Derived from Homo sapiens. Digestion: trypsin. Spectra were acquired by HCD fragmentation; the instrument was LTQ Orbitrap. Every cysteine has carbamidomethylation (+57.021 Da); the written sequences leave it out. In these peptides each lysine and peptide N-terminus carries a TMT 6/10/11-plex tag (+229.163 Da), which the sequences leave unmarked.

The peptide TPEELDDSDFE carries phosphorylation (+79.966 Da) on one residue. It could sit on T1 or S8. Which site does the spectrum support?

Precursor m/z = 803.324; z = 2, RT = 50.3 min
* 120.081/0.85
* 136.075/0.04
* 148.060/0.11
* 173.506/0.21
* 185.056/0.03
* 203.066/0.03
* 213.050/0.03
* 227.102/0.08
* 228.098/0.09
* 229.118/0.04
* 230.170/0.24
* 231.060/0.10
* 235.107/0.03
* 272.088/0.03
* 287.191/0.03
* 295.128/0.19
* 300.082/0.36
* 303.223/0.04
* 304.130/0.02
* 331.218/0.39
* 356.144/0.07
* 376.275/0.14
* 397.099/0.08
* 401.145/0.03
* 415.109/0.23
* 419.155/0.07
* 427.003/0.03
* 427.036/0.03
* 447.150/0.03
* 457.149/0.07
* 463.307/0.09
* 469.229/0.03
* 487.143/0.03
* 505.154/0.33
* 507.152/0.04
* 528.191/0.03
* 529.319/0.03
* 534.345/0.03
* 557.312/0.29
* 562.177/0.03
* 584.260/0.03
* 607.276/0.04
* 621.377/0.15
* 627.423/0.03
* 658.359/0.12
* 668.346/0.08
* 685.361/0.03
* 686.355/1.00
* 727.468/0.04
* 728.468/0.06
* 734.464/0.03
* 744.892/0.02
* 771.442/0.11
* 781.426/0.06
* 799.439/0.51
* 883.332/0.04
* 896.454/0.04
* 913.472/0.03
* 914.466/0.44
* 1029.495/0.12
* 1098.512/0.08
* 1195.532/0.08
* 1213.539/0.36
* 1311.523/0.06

The modification is assigned to S8: TPEELDDS(ph)DFE. The signal assigned to b4+ at 686.355, b5+ at 799.439 and b6+ at 914.466 is compatible with S8 and not with T1.

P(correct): 99%
Assigned peaks: b4+ at 686.36 | imm F at 120.08 | b5+ at 799.44 | b6+ at 914.47 | b1+ at 331.22 | b9-H3PO4+ at 1213.54 | b3+ at 557.31 | cleaved tag at 230.17 | y2+ at 295.13 | a4+ at 658.36 | b7+ at 1029.50 | y1+ at 148.06 | a5+ at 771.44 | int DD at 231.06 | b8-H3PO4+ at 1098.51 | b4-H2O+ at 668.35 | int PE at 227.10 | int PEE at 356.14 | b9+ at 1311.52 | b5-H2O+ at 781.43 | int LD at 229.12 | a1+ at 303.22 | b6-H2O+ at 896.45 | a3+ at 529.32 | int DD-CO at 203.07 | int PEEL at 469.23